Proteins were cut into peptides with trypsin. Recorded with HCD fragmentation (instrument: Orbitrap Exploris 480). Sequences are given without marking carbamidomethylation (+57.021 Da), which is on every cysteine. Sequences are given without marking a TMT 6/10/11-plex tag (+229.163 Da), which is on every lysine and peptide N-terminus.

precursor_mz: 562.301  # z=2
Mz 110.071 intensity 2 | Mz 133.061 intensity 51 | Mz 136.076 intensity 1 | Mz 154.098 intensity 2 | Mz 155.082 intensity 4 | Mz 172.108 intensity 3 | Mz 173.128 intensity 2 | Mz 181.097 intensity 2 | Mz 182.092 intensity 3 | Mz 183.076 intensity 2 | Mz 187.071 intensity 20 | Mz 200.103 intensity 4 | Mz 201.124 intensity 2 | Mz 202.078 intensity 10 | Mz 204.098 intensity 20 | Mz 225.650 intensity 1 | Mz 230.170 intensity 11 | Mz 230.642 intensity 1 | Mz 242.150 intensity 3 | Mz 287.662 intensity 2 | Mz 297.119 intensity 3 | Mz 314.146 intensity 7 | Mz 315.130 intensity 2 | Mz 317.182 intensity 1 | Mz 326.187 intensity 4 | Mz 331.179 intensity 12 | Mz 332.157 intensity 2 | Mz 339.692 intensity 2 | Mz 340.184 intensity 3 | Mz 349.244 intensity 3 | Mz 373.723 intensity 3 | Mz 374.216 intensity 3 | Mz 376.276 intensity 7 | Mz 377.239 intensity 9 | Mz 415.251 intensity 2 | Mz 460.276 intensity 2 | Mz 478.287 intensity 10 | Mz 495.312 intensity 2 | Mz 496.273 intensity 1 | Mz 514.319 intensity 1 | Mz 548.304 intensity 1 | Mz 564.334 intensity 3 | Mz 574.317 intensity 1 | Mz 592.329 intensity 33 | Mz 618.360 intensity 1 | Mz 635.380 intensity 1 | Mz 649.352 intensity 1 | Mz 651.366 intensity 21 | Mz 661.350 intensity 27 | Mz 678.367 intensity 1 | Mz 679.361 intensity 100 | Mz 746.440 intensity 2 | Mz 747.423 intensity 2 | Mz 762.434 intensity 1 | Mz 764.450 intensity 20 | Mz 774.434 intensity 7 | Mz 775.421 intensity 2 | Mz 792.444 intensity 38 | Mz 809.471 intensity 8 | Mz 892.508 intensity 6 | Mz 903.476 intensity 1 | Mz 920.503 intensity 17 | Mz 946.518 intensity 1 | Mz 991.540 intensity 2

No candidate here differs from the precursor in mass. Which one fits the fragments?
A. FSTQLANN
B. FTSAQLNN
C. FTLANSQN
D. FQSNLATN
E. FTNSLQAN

Candidate E. Tally of matched b and y ions: 3 for A, 4 for B, 4 for C, 4 for D and 10 for E.

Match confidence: 99%
Fragment matches: y1 at 133.061; internal-QA-CO at 172.108; internal-SL-CO at 173.128; y2-NH3 at 187.071; internal-QA at 200.103; internal-SL at 201.124; y2 at 204.098; tag ion at 230.170; internal-LQ at 242.150; y3-H2O at 314.146; y3-NH3 at 315.130; y3 at 332.157; a1 at 349.244; b1 at 377.239; b2-H2O at 460.276; b2 at 478.287; a3 at 564.334; b3-H2O at 574.317; b3 at 592.329; a4 at 651.366; b4-H2O at 661.350; b4 at 679.361; a5 at 764.450; b5-H2O at 774.434; b5-NH3 at 775.421; b5 at 792.444; a6 at 892.508; b6-NH3 at 903.476; b6 at 920.503; b7 at 991.540